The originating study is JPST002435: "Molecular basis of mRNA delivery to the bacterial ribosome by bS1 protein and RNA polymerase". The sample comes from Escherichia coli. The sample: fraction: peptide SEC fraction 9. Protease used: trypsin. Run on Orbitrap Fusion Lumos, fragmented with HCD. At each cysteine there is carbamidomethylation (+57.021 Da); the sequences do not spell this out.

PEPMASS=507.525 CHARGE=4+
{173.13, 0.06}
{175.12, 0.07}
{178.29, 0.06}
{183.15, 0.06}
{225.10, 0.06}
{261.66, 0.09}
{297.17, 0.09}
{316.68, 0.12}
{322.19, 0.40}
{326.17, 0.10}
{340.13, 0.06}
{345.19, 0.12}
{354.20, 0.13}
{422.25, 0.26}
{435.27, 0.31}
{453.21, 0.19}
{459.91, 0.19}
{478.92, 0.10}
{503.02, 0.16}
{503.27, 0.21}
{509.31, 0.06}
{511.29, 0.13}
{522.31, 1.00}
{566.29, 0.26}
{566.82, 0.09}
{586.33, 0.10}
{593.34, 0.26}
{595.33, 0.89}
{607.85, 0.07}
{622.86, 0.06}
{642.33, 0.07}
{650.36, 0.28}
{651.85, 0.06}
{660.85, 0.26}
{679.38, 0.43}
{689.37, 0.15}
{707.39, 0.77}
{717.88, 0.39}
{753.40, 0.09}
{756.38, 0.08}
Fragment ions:
- 175.12: y1
- 322.19: y2
- 435.27: y3
- 522.31: y4
- 261.66: y4++
- 593.34: y5
- 297.17: y5++
- 650.36: y6
- 707.39: y7
- 354.20: y7++
- 225.10: b2
- 340.13: b3
- 453.21: b4
- 566.29: b5
- 679.38: b6
- 509.31: b9++
- 566.82: b10++
- 595.33: b11++
- 660.85: b12++
- 689.37: b13++
- 459.91: b13+++
- 717.88: b14++
- 478.92: b14+++
- 753.40: b15++
- 316.68: y6-H2O++
- 345.19: y7-H2O++
- 586.33: b11-H2O++
- 651.85: b12-H2O++
- 503.02: precursor-H2O++++
- 503.27: precursor-NH3++++
- 326.17: int PLD
Candidate: HSDIILKPLDGMGGASIFR
Reliability: secure, 99%
Could also be: n/a
Modifications: none | Cleavages seen: 15 of 18 | Residues the ladder does not order: H1-S2, K7-L9